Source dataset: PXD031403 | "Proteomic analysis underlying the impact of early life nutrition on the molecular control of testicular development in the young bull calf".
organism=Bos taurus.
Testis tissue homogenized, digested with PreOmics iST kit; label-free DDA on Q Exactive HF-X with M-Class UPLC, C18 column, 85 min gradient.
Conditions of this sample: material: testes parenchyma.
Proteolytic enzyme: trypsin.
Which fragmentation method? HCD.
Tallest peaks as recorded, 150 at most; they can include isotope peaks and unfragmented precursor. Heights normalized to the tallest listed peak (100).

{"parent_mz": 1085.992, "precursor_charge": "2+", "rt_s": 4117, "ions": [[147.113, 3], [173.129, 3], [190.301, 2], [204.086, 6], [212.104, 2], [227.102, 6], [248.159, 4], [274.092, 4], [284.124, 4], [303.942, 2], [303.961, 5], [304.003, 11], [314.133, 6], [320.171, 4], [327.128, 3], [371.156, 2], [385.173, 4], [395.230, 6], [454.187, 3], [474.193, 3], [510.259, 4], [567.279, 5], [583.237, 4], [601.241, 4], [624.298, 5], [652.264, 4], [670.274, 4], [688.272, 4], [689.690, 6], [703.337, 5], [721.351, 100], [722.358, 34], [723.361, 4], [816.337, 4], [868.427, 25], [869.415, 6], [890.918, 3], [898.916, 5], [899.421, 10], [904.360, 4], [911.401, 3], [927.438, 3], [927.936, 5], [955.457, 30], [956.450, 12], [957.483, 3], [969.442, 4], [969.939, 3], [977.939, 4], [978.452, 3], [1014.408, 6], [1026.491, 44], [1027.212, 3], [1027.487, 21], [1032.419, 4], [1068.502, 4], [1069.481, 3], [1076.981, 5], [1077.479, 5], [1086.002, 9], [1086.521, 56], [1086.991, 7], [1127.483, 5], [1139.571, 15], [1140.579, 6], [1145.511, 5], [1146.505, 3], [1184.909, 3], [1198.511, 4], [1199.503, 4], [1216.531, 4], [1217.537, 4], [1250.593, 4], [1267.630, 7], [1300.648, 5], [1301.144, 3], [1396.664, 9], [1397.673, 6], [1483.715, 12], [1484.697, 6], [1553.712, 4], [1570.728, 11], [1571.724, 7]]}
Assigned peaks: y1 +K at 147.113, y2 +T at 248.159, y3 +F at 395.230, y4 +D at 510.259, y5 +G at 567.279, y6 +G at 624.298, y7 +P at 721.351, y8 +F at 868.427, y9 +S at 955.457, y10 +A at 1026.491, y11 +I at 1139.571, y12 +Q at 1267.630, y13 +E at 1396.664, y14 +S at 1483.715, y15 +S at 1570.728, y17(2+) +PE at 898.916, y18(2+) +G at 927.438, y19(2+) +T at 977.939, b6 at 601.241, b7 +S at 688.272, b9 +SE at 904.360, b10 +Q at 1032.419, b11 +I at 1145.511, b12 +A at 1216.531, y7-H2O at 703.337, y12-NH3 at 1250.593, y15-NH3 at 1553.712, y19-NH3(2+) at 969.442, b5-H2O at 454.187, b6-H2O at 583.237, b7-H2O at 670.274, b10-H2O at 1014.408, b11-H2O at 1127.483, b12-H2O at 1198.511, prec-H2O(2+) at 1076.981, internal PGG at 212.104, internal PE at 227.102, internal GPE at 284.124, internal PES at 314.133, internal PGGD at 327.128, internal DTGP at 371.156, internal TGPE at 385.173, y7+i at 722.358, y7+2i at 723.361, y17(2+)+i at 899.421, y18(2+)+i at 927.936, y19-NH3(2+)+i at 969.939, y10+i at 1027.487, prec-H2O(2+)+i at 1077.479, y11+i at 1140.579, b11+i at 1146.505, b12+i at 1217.537, y13+i at 1397.673, y15+i at 1571.724
Putative IDs:
- TDTGPESSEQIASFPGGDFTK (prob. 99%)
Modified residues: none
Elemental formula: C93H139N23O37
Calculated monoisotopic mass: 2169.9702 Da
Matched intensity: 73%
Cleavages seen: 18 of 20
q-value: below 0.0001
Source protein: Coiled-coil domain containing 186 (CCDC186, F1MFA7)
Position in protein: 83-103
Taxon: Bos taurus